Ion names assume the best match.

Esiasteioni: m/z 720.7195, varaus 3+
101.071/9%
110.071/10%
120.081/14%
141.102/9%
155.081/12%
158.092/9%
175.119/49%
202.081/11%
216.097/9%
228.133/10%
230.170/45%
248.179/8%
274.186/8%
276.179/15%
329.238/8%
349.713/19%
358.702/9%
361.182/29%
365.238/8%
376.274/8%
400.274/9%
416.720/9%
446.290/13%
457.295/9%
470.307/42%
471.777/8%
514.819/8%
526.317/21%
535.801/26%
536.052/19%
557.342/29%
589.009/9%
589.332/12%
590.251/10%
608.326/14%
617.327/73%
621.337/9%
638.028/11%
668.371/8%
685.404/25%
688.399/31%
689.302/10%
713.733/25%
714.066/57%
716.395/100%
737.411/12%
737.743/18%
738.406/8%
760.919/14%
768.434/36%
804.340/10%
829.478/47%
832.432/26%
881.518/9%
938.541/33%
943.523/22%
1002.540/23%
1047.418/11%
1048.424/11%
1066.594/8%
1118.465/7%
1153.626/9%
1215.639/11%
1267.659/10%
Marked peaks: 175.119: y1+, 274.186: y2+, 470.307: y4+, 557.342: y5+, 685.404: y6+, 832.432: y7+, 416.720: y7++, 1002.540: y9+, 400.274: b2+, 457.295: b3+, 617.327: b4+, 716.395: b5+, 829.478: b6+, 943.523: b7+, 1215.639: b10+, 158.092: y1-NH3+, 668.371: y6-NH3+, 768.434: y7-CH4SO+, 881.518: y8-CH4SO+, 938.541: y9-CH4SO+, 1066.594: y10-CH4SO+, 1153.626: y11-CH4SO+, 589.332: a4+, 688.399: a5+, 202.081: int. NS, 216.097: int. SQ, 228.133: int. IN, 101.071: Imm-Q, 230.170: whole tag
Call: (tmt)-GLGC(cam)VINSQGIM(ox)QSPVVR, secure, 99%
PTMs: a TMT 6/10/11-plex tag on the N-terminus, carbamidomethylation on C4 and oxidation on M12; Theoretical neutral mass: 2159.1394 Da; Matched intensity: 59%; Bond coverage: 14 of 17; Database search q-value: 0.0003

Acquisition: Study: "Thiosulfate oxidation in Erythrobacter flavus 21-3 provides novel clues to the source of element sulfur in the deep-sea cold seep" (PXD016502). The sample was taken from Qipengyuania flava. Experimental condition: strain: 21-3; genome: CP032228; material: cells; genotype: wild type; medium: 2216E marine broth in artificial seawater. For digestion, trypsin was used. MS2 spectra: HCD, acquired on Q Exactive Plus.